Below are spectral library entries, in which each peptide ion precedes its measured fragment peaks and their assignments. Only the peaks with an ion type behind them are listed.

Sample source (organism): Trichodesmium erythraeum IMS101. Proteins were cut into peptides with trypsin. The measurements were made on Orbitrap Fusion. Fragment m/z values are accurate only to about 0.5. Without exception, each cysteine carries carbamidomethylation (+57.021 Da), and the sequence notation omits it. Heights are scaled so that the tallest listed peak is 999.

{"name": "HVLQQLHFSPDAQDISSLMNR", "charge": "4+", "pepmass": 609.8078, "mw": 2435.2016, "x": [175.15,209.21,237.20,272.18,289.19,350.28,403.20,420.27,421.24,428.78,478.29,502.28,533.31,534.28,545.80,603.32,606.34,620.34,621.34,651.82,687.35,707.35,708.35,719.40,720.40,751.37,809.35,820.44,821.42,856.44,857.40,935.41,936.41,1003.51,1004.49,1072.54,1090.54], "rel": [83,206,245,60,39,37,43,219,57,93,33,62,162,56,301,28,76,372,127,352,129,999,422,130,59,40,241,147,77,92,55,160,89,62,45,36,93], "label": ["y(1)+","a(2)+","b(2)+","y(2)-NH3+","y(2)+","b(3)+","y(3)-NH3+","y(3)+","y(3)+ isotope","b(7)++","b(4)+","b(8)++","y(4)+","y(4)+ isotope","b(9)++","y(5)-NH3+","b(5)+","y(5)+","y(5)+ isotope","b(11)++","b(12)++","y(6)+","y(6)+ isotope","b(6)+","b(6)+ isotope","b(13)++","b(14)++","y(7)+","y(7)+ isotope","b(7)+","b(7)+ isotope","y(8)+","y(8)+ isotope","b(8)+","b(8)+ isotope","b(9)-H2O+","b(9)+"]}
Reliability: 99%

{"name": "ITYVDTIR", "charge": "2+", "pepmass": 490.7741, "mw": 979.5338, "x": [136.08,158.09,175.11,187.15,197.09,215.10,271.14,288.18,360.07,389.23,504.27,505.23,603.29,604.29,749.34,766.41,767.32,850.44,867.41,868.41], "rel": [316,74,219,284,63,201,66,53,96,410,382,117,506,141,69,999,462,59,647,256], "label": ["imm. Y","y(1)-NH3+","y(1)+","a(2)+","b(2)-H2O+","b(2)+","y(2)-NH3+","y(2)+","b(3)-H2O+","y(3)+","y(4)+","y(4)+ isotope","y(5)+","y(5)+ isotope","y(6)-NH3+","y(6)+","y(6)+ isotope","y(7)-NH3+","y(7)+","y(7)+ isotope"]}
Reliability: 99%

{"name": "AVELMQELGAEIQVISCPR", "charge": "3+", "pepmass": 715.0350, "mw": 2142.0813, "x": [143.07,171.06,175.01,255.10,272.15,300.12,413.25,432.16,433.20,502.25,519.19,520.16,544.29,614.30,632.27,654.27,672.28,731.35,801.33,802.27,842.36,843.41,859.40,860.40,914.47,971.39,972.39,1042.39,1084.53,1101.47,1172.55,1173.53,1229.54], "rel": [135,195,58,128,136,214,140,131,51,117,573,154,100,81,999,64,66,623,169,75,240,165,585,330,75,50,84,68,49,94,124,68,62], "label": ["a(2)+","b(2)+","y(1)+","y(2)-NH3+","y(2)+","b(3)+","b(4)+","y(3)+","y(3)+ isotope","y(4)-NH3+","y(4)+","y(4)+ isotope","b(5)+","y(5)-H2O+","y(5)+","b(6)-H2O+","b(6)+","y(6)+","b(7)+","b(7)+ isotope","y(7)-NH3+","y(7)-NH3+ isotope","y(7)+","y(7)+ isotope","b(8)+","b(9)+","y(8)+","b(10)+","y(9)-NH3+","y(9)+","y(10)+","y(10)+ isotope","y(11)+"]}
Reliability: 99%

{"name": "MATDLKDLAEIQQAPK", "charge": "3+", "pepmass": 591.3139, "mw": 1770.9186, "x": [129.23,147.17,175.18,203.13,226.18,244.25,315.25,425.27,426.26,443.25,553.31,571.35,572.33,620.90,677.43,684.34,685.34,757.36,775.35,785.36,813.39,814.38,820.91,884.42,885.42,997.51,998.47,1088.45,1112.48,1113.51,1240.58], "rel": [403,169,609,289,197,625,244,137,195,236,207,452,109,131,86,999,259,200,144,107,430,167,87,391,177,239,119,92,435,289,111], "label": ["y(1)-H2O+","y(1)+","a(2)+","b(2)+","y(2)-H2O+","y(2)+","y(3)+","y(4)-H2O+","y(4)-NH3+","y(4)+","y(5)-H2O+","y(5)+","y(5)+ isotope","y(11)++","y(12)++","y(6)+","y(6)+ isotope","b(7)-H2O+","b(7)+","y(14)++","y(7)+","y(7)+ isotope","y(15)++","y(8)+","y(8)+ isotope","y(9)+","y(9)+ isotope","b(10)+","y(10)+","y(10)+ isotope","y(11)+"]}
Reliability: 99%

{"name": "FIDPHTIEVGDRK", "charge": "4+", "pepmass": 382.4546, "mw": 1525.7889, "x": [147.06,233.18,235.10,261.13,303.17,347.10,352.21,356.25,418.23,475.20,476.24,527.77,574.30,703.35,704.32,816.44,917.41], "rel": [158,618,819,140,419,430,110,103,129,999,240,123,365,205,111,116,350], "label": ["y(1)+","a(2)+","y(6)+++","b(2)+","y(2)+","b(6)-H2O++","y(6)++ or y(9)+++","b(6)++","y(3)+","y(4)+","y(4)+ isotope","y(9)++","y(5)+","y(6)+","y(6)+ isotope","y(7)+","y(8)+"]}
Reliability: 99%

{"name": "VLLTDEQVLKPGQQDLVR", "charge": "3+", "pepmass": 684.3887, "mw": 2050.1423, "x": [175.08,185.17,213.05,274.13,520.77,815.38,863.49,912.40,913.45,1040.57,1153.55,1154.50], "rel": [116,187,350,106,108,134,144,999,623,137,163,96], "label": ["y(1)+","a(2)+","b(2)+","y(2)+","y(9)++","y(7)+","y(15)++","y(8)+","y(8)+ isotope","y(9)+","y(10)+","y(10)+ isotope"]}
Reliability: 99%